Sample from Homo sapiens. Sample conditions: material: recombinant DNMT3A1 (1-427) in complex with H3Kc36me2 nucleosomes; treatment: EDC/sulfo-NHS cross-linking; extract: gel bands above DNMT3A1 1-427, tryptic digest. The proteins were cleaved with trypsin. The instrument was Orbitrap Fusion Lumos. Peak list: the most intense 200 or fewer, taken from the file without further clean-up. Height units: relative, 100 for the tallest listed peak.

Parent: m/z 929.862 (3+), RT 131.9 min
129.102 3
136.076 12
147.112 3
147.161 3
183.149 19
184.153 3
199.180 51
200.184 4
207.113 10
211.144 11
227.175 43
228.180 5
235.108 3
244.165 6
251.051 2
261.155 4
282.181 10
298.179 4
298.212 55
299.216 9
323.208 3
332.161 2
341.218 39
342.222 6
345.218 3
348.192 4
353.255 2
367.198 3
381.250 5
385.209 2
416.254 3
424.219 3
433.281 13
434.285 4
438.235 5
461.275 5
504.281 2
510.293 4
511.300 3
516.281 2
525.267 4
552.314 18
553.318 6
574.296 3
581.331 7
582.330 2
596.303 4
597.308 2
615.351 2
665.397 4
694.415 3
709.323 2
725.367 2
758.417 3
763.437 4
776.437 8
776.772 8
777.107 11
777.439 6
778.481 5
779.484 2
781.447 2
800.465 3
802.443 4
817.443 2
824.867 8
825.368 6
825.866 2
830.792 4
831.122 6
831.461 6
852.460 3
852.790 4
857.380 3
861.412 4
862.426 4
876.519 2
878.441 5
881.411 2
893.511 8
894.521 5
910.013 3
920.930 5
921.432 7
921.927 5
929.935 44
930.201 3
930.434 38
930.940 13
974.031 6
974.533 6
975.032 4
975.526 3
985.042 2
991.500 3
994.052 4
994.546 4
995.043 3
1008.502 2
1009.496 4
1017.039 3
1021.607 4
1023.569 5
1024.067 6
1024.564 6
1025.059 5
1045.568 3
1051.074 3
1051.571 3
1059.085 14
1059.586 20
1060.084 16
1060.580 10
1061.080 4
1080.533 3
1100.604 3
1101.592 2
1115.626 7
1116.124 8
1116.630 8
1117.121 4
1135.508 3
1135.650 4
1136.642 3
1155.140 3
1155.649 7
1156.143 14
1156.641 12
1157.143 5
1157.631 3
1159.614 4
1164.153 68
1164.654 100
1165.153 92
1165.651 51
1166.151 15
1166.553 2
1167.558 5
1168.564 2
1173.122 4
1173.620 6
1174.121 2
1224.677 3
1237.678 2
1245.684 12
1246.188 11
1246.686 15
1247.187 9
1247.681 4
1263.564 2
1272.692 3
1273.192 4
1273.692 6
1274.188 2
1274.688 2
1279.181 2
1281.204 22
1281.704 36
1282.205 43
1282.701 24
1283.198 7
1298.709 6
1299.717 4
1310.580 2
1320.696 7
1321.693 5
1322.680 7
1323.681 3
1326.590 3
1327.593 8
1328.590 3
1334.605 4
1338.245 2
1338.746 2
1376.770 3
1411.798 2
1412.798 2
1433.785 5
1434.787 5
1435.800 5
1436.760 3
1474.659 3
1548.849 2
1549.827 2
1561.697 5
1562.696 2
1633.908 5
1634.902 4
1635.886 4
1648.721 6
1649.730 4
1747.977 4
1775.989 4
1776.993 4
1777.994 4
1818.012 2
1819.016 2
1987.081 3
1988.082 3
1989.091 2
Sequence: none found
Observed mass: 2786.564 Da